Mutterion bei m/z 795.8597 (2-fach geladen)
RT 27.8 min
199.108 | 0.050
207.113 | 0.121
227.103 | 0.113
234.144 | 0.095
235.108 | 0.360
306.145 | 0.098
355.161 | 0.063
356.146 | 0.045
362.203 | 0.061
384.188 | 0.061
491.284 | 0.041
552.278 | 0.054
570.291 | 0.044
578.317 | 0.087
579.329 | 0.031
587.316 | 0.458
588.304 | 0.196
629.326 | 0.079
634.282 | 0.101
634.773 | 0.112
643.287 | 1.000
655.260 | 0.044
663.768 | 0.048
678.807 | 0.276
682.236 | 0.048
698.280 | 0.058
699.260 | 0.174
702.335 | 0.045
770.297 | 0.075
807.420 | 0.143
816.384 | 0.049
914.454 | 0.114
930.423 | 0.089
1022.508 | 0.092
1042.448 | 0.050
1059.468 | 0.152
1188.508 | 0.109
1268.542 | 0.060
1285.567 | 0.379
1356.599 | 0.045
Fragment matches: 234.14 [y2 +SK], 362.20 [y3 +Q], 587.32 [y5 +PQ], 702.34 [y6 +D], 816.38 [y7 +N], 930.42 [y8 +N], 1059.47 [y9 +Q(deam)], 1188.51 [y10 +E], 1285.57 [y11 +P], 643.29 [y11++], 1356.60 [y12 +A], 678.81 [y12++], 235.11 [b2 +YA], 306.15 [b3 +A], 570.29 [y5-NH3], 1042.45 [y9-NH3], 1268.54 [y11-NH3], 634.28 [y11-H2O++], 634.77 [y11-NH3++], 207.11 [a2], 199.11 [internal-PE-CO], 227.10 [internal-PE], 356.15 [internal-PEQ(deam)], 699.26 [internal-PEQ(deam)NND]
Peptide candidates: {"YAAPEQ(deam)NNDPQQSK": "85%", "YAAPEQN(deam)NDPQQSK": "15%"}
Localization is not certain.
Mods: deamidation on Q6 | Mass error: +5.7 ppm | Observed mass: 1589.705 Da

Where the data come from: The sample analysed here came from Homo sapiens. Conditions of this sample: run type: fraction series; material: cell lysate tryptic digest; method: 2D SCX-RP UHPLC-MS/MS, short gradients; fraction: SCX 5 mM salt step. Peptides were produced with trypsin as the protease. Tandem mass spectra were obtained by HCD.